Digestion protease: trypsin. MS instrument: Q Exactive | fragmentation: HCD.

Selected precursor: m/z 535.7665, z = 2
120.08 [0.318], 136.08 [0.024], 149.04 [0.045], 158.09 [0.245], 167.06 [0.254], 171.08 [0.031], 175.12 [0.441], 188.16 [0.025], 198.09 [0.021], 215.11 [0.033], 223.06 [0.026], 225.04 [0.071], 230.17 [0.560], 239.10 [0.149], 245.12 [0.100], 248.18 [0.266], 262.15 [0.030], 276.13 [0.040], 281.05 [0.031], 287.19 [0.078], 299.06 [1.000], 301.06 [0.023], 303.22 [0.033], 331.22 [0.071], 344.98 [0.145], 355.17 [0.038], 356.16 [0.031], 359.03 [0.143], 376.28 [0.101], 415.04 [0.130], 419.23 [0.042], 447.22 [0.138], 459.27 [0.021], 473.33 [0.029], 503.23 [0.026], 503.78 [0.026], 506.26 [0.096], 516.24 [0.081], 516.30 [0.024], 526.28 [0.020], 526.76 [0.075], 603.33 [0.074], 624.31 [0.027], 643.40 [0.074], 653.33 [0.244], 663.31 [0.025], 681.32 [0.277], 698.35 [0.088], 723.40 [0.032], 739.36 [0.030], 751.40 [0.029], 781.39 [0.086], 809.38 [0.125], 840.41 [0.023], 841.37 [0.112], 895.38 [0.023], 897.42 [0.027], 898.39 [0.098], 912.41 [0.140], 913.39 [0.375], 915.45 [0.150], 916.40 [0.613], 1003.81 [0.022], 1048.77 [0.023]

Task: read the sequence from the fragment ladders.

A precursor at m/z 535.7665 with charge 2+ means a neutral mass of 1069.518 Da.

Reading from the C-terminal end, the y series starts at water plus a proton (19.018):
y1 175.12: +156.10 = R
y2 262.15: +87.03 = S
y(n) 624.31: +362.16 = a gap, not read here
From the final y ion to the full peptide (MH+): 446.22 = a gap consistent with C(+57.02) + G, after taking off the terminal +229.16

b ions, from the N-terminus, starting at a proton (1.007):
b1 287.19: +286.18 = G with the terminal +229.16
b2 447.22: +160.03 = C(+57.02)
b4 681.32: +234.10 = a gap consistent with A + Y, or F + S, or H + P
b5 809.38: +128.06 = Q
Step from the last b ion to MH+ less water: 243.14 = a gap consistent with R + S

So far the sequence reads [TMT6plex]-GC[Carbamidomethyl]{234.10}QSR, with masses in place of the unread parts.

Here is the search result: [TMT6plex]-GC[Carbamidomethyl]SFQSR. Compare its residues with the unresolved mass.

234.10: SF, 234.100 by calculation
Peptide mass: 1069.518 Da (calculated).

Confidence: high
Ion assignments:
ion	m/z
immonium F	120.08
y1-NH3	158.09
y1	175.12
cleaved tag	230.17
y2-NH3	245.12
y2	262.15
b1	287.19
a2	419.23
b2	447.22
a3	506.26
b3-H2O	516.24
precursor-H2O²⁺	526.76
y5	624.31
a4	653.33
b4-H2O	663.31
b4	681.32
a5	781.39
b5	809.38